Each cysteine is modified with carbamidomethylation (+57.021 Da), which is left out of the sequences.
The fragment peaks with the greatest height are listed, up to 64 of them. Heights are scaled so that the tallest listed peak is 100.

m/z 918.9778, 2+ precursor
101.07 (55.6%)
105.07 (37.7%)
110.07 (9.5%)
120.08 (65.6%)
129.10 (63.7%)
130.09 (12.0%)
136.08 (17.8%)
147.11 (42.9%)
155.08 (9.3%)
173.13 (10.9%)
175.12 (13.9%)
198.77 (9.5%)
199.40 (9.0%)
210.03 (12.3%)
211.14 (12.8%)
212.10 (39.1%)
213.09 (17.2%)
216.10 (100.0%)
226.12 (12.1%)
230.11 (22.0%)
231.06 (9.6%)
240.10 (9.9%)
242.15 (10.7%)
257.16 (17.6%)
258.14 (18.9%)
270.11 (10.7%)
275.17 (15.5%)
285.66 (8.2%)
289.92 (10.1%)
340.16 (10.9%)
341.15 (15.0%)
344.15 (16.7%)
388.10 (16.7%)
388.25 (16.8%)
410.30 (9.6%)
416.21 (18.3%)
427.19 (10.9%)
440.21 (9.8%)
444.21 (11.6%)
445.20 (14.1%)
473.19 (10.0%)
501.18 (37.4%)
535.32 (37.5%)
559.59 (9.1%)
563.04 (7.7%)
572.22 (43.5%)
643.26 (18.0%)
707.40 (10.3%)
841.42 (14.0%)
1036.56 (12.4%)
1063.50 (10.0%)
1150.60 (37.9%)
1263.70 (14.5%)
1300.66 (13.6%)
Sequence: SQQTQLNTDLTAFLQK via the M+1 peak, fairly confident, 90%
Modified residues: none; Theoretical neutral mass: 1834.9425 Da; Intensity explained: 51%; Bond coverage: 11 of 15; Source protein: RWD domain-containing protein 2B (RWDD2B, P57060); Location: 128-143; Species: Homo sapiens; Measured neutral mass: 1835.941 Da (M+1 peak)
Annotation: immonium Q at 101.07; immonium F at 120.08; y1-18 at 129.10; y1-17 at 130.09; y1 at 147.11; b2 at 216.10; y2-18 at 257.16; y2-17 at 258.14; y2 at 275.17; b3 at 344.15; y3 at 388.25; b4-18 at 427.19; b4 at 445.20; y4 at 535.32; y6 at 707.40; y9 at 1036.56; y10 at 1150.60; y11 at 1263.70

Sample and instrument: Sample: Homo sapiens. Sample details: material: colon tissue; method: LC-MS/MS, Q Exactive HF. Protease: trypsin. The fragmentation method was HCD.